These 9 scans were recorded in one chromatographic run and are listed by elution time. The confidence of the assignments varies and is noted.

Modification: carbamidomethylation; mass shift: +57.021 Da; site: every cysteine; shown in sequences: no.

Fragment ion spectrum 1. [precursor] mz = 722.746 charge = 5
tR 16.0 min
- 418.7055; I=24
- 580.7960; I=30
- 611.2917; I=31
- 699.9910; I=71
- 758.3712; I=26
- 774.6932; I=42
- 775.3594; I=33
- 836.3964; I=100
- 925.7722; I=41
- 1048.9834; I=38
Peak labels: {"y19^2": 1048.9834, "y21^3 +PQ": 774.6932, "b6": 611.2917, "b8 +PQ": 836.3964, "b8^2": 418.7055, "b11^2 +PQV": 580.7960}
Call: GGDRPQPQPQVQPQPQPEQQGGSGWNRGDRGDR (0.60)

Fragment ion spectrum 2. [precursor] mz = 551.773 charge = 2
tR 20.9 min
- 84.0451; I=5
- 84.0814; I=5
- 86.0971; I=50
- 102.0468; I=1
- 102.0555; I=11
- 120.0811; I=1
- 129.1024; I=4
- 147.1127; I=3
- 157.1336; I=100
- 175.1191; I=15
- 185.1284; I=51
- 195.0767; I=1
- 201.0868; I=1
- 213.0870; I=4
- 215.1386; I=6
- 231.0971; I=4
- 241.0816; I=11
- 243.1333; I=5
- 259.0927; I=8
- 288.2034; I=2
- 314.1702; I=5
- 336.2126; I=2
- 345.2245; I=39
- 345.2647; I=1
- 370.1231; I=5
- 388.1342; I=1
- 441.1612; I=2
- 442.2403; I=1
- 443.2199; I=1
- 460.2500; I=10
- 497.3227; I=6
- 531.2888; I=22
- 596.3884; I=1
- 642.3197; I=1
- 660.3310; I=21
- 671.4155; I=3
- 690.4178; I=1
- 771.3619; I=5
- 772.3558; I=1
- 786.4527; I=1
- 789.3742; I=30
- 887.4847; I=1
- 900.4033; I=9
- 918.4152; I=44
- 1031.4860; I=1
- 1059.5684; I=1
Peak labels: {"y1 +R": 175.1191, "y2 +L": 288.2034, "y3 +G": 345.2245, "y4 +D": 460.2500, "y5 +A": 531.2888, "y6 +E": 660.3310, "y7 +E": 789.3742, "y8 +E": 918.4152, "b2 +AL": 185.1284, "b3 +E": 314.1702, "y4-H2O": 442.2403, "y6-H2O": 642.3197, "y7-H2O": 771.3619, "y8-H2O": 900.4033, "a2": 157.1336, "EA internal": 201.0868, "LE-CO internal": 215.1386, "EE-CO internal": 231.0971, "EE-H2O internal": 241.0816, "LE internal": 243.1333, "EE internal": 259.0927, "EEE-H2O internal": 370.1231, "EEE internal": 388.1342, "Imm-E-H2O": 84.0451, "Imm-L/I": 86.0971, "Imm-E": 102.0555}
Call: ALEEEADGLR (0.99)
Intensity explained: 91%; Order not fixed by the main ion series: A1-L2

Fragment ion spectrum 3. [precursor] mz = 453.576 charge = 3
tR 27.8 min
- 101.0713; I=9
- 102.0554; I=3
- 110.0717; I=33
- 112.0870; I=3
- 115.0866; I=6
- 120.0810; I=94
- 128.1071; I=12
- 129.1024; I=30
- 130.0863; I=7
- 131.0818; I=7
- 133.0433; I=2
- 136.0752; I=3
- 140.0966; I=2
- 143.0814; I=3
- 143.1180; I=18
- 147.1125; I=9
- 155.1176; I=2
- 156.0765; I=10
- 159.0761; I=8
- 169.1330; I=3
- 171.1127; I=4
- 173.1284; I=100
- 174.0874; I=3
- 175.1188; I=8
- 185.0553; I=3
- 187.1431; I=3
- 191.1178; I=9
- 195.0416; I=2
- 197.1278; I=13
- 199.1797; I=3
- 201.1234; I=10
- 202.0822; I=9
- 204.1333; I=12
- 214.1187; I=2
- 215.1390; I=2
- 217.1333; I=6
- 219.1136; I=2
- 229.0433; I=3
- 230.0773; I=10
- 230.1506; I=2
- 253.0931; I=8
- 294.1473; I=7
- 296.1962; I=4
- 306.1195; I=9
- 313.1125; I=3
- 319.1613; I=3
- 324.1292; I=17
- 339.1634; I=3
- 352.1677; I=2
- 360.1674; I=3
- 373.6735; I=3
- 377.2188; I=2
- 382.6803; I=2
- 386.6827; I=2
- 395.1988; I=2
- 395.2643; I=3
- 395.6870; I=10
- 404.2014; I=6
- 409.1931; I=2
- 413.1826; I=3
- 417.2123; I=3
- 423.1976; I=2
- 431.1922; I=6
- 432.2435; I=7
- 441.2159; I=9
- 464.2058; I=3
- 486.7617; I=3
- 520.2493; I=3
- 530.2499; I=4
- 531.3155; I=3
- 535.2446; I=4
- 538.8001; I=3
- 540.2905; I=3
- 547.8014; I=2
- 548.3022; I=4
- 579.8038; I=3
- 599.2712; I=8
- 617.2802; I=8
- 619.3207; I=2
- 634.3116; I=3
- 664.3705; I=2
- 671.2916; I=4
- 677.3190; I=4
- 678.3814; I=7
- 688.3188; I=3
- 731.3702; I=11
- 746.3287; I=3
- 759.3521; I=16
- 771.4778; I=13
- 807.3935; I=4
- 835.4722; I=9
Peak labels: {"y1 +K": 147.1125, "y2 +M(+15.99)": 294.1473, "y3 +F": 441.2159, "y4 +V": 540.2905, "y7 +PVV": 835.4722, "y10^2 +ADH": 579.8038, "b2 +TV": 201.1234, "y1-H2O": 129.1024, "y1-NH3": 130.0863, "y2-CH4SO": 230.1506, "y3-CH4SO": 377.2188, "y7-CH4SO": 771.4778, "y10-CH4SO^2": 547.8014, "a2": 173.1284, "PVV internal": 296.1962, "ADH internal": 324.1292, "PVVV internal": 395.2643, "VADH internal": 423.1976, "Imm-H": 110.0717, "Imm-F": 120.0810}
Call: TVADHPVVVFM(+15.99)K (0.99)
Intensity explained: 49%; Order not fixed by the main ion series: T1-V2, A3-H5, P6-V8
Further peaks fit a co-eluting peptide: DNFVLDGK, 2+, precursor 454.23. Ions: y2 204.1333, b2 230.0773, y3 319.1613, y4 432.2435, y5 531.3155, y6 678.3814

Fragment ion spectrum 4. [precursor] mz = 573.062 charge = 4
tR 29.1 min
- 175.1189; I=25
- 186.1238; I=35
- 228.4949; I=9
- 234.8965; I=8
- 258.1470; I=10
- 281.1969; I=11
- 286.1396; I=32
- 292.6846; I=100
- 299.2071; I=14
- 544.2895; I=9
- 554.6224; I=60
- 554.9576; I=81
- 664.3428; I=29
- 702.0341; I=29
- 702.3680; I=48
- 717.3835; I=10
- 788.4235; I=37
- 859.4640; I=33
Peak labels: {"y1 +R": 175.1189, "y5^2": 292.6846, "y14^3": 554.6224, "y17^3 +TLD": 664.3428, "y18^3 +L": 702.0341, "b2 +GK": 186.1238, "b3 +L": 299.2071, "b3-H2O": 281.1969, "y14^3 isotope": 554.9576, "y18^3 isotope": 702.3680}
Call: GKLTLDPARHDSLWDGRPVR (0.90)
Intensity explained: 75%; Order not fixed by the main ion series: G1-K2, T4-D6, P7-D15, G16-V19

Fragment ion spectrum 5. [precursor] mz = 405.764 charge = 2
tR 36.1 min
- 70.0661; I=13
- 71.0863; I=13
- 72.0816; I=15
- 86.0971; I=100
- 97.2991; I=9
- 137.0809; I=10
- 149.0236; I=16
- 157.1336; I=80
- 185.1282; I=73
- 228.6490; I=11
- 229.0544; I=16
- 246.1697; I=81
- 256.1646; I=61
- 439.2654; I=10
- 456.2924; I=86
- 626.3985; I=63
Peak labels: {"y4": 456.2924, "y4^2": 228.6490, "y6 +AV": 626.3985, "b2 +AL": 185.1282, "b3 +A": 256.1646, "y4-NH3": 439.2654, "a2": 157.1336, "Imm-P": 70.0661, "Imm-V": 72.0816, "Imm-L/I": 86.0971}
Call: ALAVPALR (0.90)
Intensity explained: 78%; Order not fixed by the main ion series: A1-L2, P5-R8

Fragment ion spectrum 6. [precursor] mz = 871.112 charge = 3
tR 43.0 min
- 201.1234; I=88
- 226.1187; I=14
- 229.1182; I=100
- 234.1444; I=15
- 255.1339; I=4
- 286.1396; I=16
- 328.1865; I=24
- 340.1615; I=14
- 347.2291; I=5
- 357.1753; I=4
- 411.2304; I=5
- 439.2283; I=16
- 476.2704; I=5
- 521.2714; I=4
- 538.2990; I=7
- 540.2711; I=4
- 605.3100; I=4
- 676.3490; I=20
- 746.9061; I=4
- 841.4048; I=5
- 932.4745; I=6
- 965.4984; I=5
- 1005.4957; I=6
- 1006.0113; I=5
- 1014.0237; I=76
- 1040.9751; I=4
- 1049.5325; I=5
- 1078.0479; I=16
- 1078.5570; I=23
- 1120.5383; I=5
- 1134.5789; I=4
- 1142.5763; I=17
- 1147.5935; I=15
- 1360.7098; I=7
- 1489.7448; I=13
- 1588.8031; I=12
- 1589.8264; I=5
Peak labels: {"y2 +SK": 234.1444, "y3 +I": 347.2291, "y4 +E": 476.2704, "y5 +E": 605.3100, "y6 +A": 676.3490, "y8 +QQ": 932.4745, "y10 +SK": 1147.5935, "y12 +NV": 1360.7098, "y13 +E": 1489.7448, "y14 +V": 1588.8031, "y17^2 +QNV": 965.4984, "y18^2 +P": 1014.0237, "y19^2 +A": 1049.5325, "y20^2 +G": 1078.0479, "y21^2 +E": 1142.5763, "b2 +DL": 229.1182, "b3 +V": 328.1865, "b10-H2O": 1005.4957, "a2": 201.1234, "PQ internal": 226.1187, "VEG internal": 286.1396, "PQN internal": 340.1615, "VEGA internal": 357.1753, "PQNV internal": 439.2283, "PQNVV internal": 538.2990, "y20^2 isotope": 1078.5570}
Call: DLVEGAPQNVVENVSKQQAEEISK (0.99)
Intensity explained: 92%; Order not fixed by the main ion series: D1-L2, Q8-V10, N13-V14, S15-K16, S23-K24

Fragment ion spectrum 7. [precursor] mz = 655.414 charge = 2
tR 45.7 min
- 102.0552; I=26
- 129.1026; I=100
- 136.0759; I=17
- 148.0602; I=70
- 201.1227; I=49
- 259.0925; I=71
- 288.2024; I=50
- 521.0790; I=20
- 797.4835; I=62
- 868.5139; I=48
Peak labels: {"y2 +LR": 288.2024, "y7": 797.4835, "y8 +A": 868.5139, "b2 +SL": 201.1227}
Call: SLLKAPVVVDLR (0.90)
Intensity explained: 41%; Order not fixed by the main ion series: S1-L2, L3-K4, P6-D10, L11-R12

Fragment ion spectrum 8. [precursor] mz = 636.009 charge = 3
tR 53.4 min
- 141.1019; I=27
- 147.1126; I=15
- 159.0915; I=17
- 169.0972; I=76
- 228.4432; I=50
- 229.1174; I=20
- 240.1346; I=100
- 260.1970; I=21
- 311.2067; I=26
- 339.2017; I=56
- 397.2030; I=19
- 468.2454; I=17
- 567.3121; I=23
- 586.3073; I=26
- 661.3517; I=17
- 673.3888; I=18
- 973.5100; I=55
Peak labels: {"y1 +K": 147.1126, "y2 +L": 260.1970, "y6": 673.3888, "y8 +NW": 973.5100, "y10^2 +PT": 586.3073, "b2 +LD": 229.1174, "b4 +PA": 397.2030, "b5 +A": 468.2454, "b6 +V": 567.3121, "y12-H2O^2": 661.3517, "PA-CO internal": 141.1019, "PA internal": 169.0972, "PAA internal": 240.1346, "PAAV internal": 339.2017, "Imm-W": 159.0915}
Call: LDPAAVPAPTNWNEAVLK (0.99)
Intensity explained: 87%; Order not fixed by the main ion series: L1-D2, P3-A4, P7-A8, P9-T10, N11-W12, N13-V16

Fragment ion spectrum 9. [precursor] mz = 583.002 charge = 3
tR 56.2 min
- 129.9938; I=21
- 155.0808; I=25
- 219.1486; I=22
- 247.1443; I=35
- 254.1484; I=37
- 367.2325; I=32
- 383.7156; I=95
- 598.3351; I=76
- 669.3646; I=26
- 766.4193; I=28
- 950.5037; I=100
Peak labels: {"y6": 598.3351, "y7 +A": 669.3646, "y8 +P": 766.4193, "y8^2": 383.7156, "y10 +PS": 950.5037, "b2 +VF": 247.1443, "a2": 219.1486, "PG internal": 155.0808, "PGV internal": 254.1484, "PGVL internal": 367.2325}
Call: VFAPGVLLPSPAGPTPAR (0.90)
Intensity explained: 96%; Order not fixed by the main ion series: V1-F2, A3-L8, P9-S10, G13-R18

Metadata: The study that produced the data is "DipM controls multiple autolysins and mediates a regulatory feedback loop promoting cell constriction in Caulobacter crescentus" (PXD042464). Organism: Caulobacter vibrioides. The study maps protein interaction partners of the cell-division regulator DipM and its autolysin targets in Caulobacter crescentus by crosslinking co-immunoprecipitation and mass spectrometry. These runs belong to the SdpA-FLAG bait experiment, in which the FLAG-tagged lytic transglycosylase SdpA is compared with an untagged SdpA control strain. Sample conditions: strain: NA1000 derivative; material: cells; extract: anti-FLAG co-immunoprecipitation after formaldehyde crosslinking. The enzyme used for digestion was trypsin. Spectra were recorded on Q Exactive Plus using HCD fragmentation.